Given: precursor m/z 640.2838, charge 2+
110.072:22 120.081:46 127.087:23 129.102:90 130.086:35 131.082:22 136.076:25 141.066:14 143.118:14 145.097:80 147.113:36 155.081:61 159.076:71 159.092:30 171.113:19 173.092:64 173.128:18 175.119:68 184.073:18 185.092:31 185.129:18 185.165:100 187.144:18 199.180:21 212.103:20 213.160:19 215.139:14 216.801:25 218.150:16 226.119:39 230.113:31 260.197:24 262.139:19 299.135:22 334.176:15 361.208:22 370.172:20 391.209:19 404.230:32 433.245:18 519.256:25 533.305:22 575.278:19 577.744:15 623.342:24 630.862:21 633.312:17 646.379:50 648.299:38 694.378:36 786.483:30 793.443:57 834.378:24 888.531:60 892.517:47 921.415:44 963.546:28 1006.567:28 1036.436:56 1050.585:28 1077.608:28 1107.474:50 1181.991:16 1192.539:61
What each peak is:
mz,ion
129.10,y1-H2O
130.09,y1-NH3
145.10,a2
147.11,y1
155.08,b2-H2O
159.09,immonium W
173.09,b2
218.15,y2
226.12,b3-H2O
404.23,y3
519.26,y4
648.30,y5
834.38,y6
921.42,y7
1036.44,y8
1107.47,y9
Match: ATADSWEDWAK - firm, 99%
Chemical formula: C57H78N14O20
Theoretical neutral mass: 1278.5517 Da
Error: +1.1 ppm
Matched intensity: 34%
Bonds covered: 9 of 10
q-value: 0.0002
Organism: Phaffia rhodozyma
Residues whose order the peaks leave open: A1-T2
Probably mixed in: TGASAVVAYVVDK, charge 2, m/z 640.35; its peaks: b2 159.08, b3 230.11, y2 262.14, y3 361.21, y5 623.34, y6 694.38, y7 793.44, y8 892.52, y9 963.55, y10 1050.59

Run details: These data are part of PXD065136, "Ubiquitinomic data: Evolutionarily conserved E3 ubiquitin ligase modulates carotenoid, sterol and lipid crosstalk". Taxon: Phaffia rhodozyma. Sample details: strain: CBS 6938; genotype: wild type; material: cells; time: 12 h culture; extract: K-ε-GG ubiquitin remnant peptide enrichment. Proteins were cut into peptides with trypsin. Mass spectrometer Q Exactive HF-X, fragmentation HCD.